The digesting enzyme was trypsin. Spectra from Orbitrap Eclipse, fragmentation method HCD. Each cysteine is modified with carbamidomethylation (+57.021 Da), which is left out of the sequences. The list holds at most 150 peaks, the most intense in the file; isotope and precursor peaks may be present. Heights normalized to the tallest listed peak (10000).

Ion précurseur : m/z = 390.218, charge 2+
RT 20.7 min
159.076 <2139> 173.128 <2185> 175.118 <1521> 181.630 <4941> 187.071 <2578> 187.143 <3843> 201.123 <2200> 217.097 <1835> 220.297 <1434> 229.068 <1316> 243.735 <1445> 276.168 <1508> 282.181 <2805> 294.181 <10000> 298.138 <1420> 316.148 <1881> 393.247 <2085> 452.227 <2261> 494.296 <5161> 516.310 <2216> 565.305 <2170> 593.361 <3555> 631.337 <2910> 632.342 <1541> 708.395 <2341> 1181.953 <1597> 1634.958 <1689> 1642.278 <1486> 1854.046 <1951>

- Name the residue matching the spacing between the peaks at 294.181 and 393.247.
  Taking the difference yields 99.066, in agreement with valine (V), residue mass 99.068.

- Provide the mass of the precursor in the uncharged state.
  Using (m/z − 1.00728) × 2, the mass is 778.421 Da.

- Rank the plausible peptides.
  ADVTVFK - 99%

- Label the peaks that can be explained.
  159.076	a2
187.071	b2
276.168	y2-H2O
294.181	y2
298.138	internal DVT-H2O
316.148	internal DVT
393.247	y3
494.296	y4
593.361	y5
708.395	y6

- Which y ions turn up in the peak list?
  y2, y3, y4, y5 and y6.

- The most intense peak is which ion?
  Peak at m/z 294.181, assigned y2: the last 2 residues (FK), charge 1+.

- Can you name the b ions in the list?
  b2.